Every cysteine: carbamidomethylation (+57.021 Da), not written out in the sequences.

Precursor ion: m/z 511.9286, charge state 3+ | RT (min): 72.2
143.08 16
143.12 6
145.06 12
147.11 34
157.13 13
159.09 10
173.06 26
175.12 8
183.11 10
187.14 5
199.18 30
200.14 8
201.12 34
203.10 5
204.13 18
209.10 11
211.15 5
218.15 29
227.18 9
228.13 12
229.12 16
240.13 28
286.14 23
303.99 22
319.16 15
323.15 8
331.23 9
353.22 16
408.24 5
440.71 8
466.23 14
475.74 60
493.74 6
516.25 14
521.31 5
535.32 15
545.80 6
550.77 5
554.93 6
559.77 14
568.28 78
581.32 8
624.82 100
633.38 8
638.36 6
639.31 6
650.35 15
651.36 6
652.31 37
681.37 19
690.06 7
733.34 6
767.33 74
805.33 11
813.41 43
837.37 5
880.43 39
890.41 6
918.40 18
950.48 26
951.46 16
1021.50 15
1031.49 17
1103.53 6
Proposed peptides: {"GDLLNAHYDGFLAK": "almost certain, 99%"}
Modified residues: none
Theoretical neutral mass: 1532.7623 Da
Matched intensity: 55%
Backbone bonds with an ion: 11 of 13
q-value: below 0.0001
From protein: peptidylprolyl isomerase (FKBP7, F6RD06)
Assignments: a2 = 145.06, y1 = 147.11, b2 = 173.06, internal-LL-CO = 199.18, y2-H2O = 200.14, y2-NH3 = 201.12, internal-AH = 209.10, y2 = 218.15, internal-LL = 227.18, internal-LN = 228.13, internal-DL = 229.12, b3 = 286.14, internal-NAH = 323.15, y3 = 331.23, y8^2 = 475.74, y5 = 535.32, y10-NH3^2 = 559.77, y10^2 = 568.28, y11^2 = 624.82, y6 = 650.35, y12^2 = 681.37, y7 = 813.41, y8 = 950.48, y9 = 1021.50
Apparently also in the isolation window: AAIDWFDGK (2+, m/z 511.75): b2 = 143.08, y2 = 204.13, y3 = 319.16, y4 = 466.23, y5 = 652.31, y6 = 767.33, y7 = 880.43

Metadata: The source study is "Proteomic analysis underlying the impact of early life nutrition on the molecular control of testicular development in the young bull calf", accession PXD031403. In terms of species, the sample is from Bos taurus. Sample conditions: material: testes parenchyma. Digest: trypsin. The spectra come from Q Exactive, and fragmentation was by HCD.